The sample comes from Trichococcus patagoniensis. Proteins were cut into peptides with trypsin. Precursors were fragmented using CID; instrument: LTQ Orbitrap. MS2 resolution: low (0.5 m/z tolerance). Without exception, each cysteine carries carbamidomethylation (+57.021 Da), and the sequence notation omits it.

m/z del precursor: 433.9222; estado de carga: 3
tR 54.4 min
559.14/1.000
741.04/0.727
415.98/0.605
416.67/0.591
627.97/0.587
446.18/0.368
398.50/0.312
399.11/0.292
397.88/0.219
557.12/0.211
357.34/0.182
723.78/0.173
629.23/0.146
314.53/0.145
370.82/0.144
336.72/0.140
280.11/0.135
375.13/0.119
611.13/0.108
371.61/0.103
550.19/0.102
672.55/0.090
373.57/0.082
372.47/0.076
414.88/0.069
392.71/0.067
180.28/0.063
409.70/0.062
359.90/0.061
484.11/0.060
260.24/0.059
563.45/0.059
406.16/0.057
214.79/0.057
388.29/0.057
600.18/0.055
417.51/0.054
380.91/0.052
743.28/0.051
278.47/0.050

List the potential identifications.
SLNIEAIIADIK
How sure: very high

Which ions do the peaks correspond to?
260.24 y2, 280.11 y5++, 314.53 b6++, 336.72 y6++, 375.13 y3, 446.18 y4, 484.11 y9-H2O++, 550.19 y10++, 557.12 b5, 559.14 y5, 627.97 b6, 741.04 b7, 743.28 y7

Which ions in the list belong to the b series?
b5, b6 and b7.

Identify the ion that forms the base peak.
The signal at m/z 559.14 is annotated y5: the last 5 residues (IADIK), charge 1+.

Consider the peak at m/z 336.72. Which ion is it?
Peak m/z 336.72 -> y6++: the last 6 residues (IIADIK), charge 2+.

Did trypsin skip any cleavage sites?
Zero.